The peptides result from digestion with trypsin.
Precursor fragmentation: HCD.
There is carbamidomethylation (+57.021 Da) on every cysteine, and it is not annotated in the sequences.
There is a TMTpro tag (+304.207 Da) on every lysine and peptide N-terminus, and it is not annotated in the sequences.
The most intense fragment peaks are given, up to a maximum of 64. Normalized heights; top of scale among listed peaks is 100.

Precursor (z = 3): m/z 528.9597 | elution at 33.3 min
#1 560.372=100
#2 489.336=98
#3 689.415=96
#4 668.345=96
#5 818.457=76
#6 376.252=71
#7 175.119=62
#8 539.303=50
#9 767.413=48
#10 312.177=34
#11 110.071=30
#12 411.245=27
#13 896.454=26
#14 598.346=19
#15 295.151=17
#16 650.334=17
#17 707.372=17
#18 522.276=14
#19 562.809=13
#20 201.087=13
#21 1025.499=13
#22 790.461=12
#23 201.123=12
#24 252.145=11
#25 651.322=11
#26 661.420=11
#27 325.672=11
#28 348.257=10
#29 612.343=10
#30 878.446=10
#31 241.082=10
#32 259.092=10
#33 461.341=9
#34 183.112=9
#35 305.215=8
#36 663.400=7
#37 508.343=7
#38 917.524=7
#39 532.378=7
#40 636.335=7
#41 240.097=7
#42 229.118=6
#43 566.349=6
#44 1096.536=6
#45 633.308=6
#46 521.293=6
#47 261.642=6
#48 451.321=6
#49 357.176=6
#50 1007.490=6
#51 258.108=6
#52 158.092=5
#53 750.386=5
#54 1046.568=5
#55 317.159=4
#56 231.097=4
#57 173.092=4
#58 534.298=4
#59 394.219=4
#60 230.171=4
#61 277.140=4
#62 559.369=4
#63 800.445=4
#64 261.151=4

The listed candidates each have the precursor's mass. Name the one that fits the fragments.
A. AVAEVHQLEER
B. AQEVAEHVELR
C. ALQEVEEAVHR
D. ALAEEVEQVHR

D, ALAEEVEQVHR. Number of matched b and y ions: 2 for A, 2 for B, 6 for C and 16 for D.

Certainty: firm
Assignments: [(175.12, "y1"), (312.18, "y2"), (411.25, "y3"), (539.30, "y4"), (668.35, "y5"), (767.41, "y6"), (896.45, "y7"), (1025.50, "y8"), (1096.54, "y9"), (376.25, "b1"), (489.34, "b2"), (560.37, "b3"), (689.42, "b4"), (818.46, "b5"), (917.52, "b6"), (1046.57, "b7"), (158.09, "y1-NH3"), (295.15, "y2-NH3"), (394.22, "y3-NH3"), (521.29, "y4-H2O"), (522.28, "y4-NH3"), (261.64, "y4-NH3++"), (650.33, "y5-H2O"), (651.32, "y5-NH3"), (325.67, "y5-H2O++"), (750.39, "y6-NH3"), (878.45, "y7-H2O"), (1007.49, "y8-H2O"), (800.45, "b5-H2O"), (348.26, "a1"), (461.34, "a2"), (532.38, "a3"), (661.42, "a4"), (790.46, "a5"), (173.09, "internal AE-CO"), (201.09, "internal AE"), (201.12, "internal EV-CO"), (229.12, "internal EV"), (231.10, "internal EE-CO"), (240.10, "internal EQ-H2O"), (241.08, "internal EE-H2O"), (258.11, "internal EQ"), (259.09, "internal EE"), (357.18, "internal VEQ"), (110.07, "imm H"), (305.22, "whole tag")]